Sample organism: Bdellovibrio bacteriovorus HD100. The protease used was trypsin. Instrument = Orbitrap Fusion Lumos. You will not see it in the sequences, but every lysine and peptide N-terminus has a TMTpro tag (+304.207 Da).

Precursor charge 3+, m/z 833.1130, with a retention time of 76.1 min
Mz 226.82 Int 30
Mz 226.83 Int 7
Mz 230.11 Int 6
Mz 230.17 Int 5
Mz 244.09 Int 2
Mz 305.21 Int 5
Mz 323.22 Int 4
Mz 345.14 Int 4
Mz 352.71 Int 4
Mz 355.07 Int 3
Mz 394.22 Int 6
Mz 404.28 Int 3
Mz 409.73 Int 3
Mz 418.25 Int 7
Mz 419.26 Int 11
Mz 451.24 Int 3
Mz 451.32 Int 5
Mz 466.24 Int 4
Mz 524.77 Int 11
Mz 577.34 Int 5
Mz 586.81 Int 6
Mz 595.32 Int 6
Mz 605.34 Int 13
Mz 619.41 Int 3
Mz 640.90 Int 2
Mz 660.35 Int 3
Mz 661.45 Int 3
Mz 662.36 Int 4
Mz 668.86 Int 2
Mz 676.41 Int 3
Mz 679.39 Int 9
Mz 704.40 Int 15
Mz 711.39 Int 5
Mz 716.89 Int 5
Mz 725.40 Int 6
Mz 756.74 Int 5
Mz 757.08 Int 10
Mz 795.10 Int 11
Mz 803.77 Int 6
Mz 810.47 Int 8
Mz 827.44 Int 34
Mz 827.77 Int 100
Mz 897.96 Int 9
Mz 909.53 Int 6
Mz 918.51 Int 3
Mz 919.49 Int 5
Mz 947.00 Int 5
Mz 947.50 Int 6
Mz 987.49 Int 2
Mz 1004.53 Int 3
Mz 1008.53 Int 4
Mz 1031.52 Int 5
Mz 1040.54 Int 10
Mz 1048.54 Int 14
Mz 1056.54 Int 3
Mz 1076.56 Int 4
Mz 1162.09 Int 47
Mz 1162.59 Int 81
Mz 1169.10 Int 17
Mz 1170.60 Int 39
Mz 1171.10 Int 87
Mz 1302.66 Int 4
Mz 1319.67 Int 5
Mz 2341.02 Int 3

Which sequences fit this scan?
NWVTNELFPAGERPVPRPN
Probability correct: 99%

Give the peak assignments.
230.11 y2 | 305.21 cleaved tag | 345.14 internal TNE | 409.73 y7-NH3^2+ | 418.25 y7^2+ | 419.26 b1 | 466.24 y4-NH3 | 577.34 a2 | 586.81 y11-NH3^2+ | 595.32 y11^2+ | 605.34 b2 | 660.35 y12-NH3^2+ | 662.36 y6-NH3 | 668.86 y12^2+ | 676.41 a3 | 679.39 y6 | 704.40 b3 | 716.89 y13-NH3^2+ | 725.40 y13^2+ | 827.44 p-NH3^3+ | 919.49 b5 | 947.00 y17^2+ | 947.50 y8-NH3 | 1004.53 y9-NH3 | 1048.54 b6 | 1319.67 y12-NH3